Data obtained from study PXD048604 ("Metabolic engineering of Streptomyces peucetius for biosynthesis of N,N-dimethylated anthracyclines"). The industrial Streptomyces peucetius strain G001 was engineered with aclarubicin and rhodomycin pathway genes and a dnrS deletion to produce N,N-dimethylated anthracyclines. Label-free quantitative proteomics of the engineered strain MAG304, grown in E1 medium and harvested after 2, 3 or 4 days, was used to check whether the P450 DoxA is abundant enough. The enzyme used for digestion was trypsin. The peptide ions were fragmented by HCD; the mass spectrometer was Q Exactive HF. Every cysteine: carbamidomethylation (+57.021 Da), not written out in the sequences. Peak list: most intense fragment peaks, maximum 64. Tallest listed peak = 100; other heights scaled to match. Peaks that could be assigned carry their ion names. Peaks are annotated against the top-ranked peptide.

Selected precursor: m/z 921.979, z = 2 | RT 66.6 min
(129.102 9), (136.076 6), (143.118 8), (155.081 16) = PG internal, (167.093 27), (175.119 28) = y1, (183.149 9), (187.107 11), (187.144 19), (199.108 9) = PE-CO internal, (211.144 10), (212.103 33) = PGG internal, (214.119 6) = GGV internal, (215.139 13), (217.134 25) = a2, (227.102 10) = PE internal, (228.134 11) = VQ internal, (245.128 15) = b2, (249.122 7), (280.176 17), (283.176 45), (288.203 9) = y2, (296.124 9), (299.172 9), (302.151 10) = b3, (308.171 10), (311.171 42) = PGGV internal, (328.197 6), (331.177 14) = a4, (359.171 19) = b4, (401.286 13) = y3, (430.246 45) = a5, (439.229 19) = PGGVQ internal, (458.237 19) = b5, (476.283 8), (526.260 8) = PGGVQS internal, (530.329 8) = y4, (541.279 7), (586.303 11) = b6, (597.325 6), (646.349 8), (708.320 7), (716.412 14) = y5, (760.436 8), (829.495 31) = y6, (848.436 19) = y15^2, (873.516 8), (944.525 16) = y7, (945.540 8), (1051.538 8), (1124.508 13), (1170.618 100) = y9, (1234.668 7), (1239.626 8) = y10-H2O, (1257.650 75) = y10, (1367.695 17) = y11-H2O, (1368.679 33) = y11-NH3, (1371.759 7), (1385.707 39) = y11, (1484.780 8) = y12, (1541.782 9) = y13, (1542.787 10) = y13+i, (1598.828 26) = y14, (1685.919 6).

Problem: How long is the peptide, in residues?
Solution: 16 residues in total.

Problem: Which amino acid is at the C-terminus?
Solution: Arginine, R.

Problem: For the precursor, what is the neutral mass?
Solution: The calculation (m/z − 1.00728) × 2 returns 1841.943 Da.

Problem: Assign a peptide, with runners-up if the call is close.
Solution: FPGGVQSPEDLWELLR (0.99)

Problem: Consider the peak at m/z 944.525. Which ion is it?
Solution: m/z 944.525 = y7; the last 7 residues (DLWELLR), charge 1+.

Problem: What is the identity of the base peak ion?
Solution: It is y9 at m/z 1170.618: the last 9 residues (PEDLWELLR), charge 1+.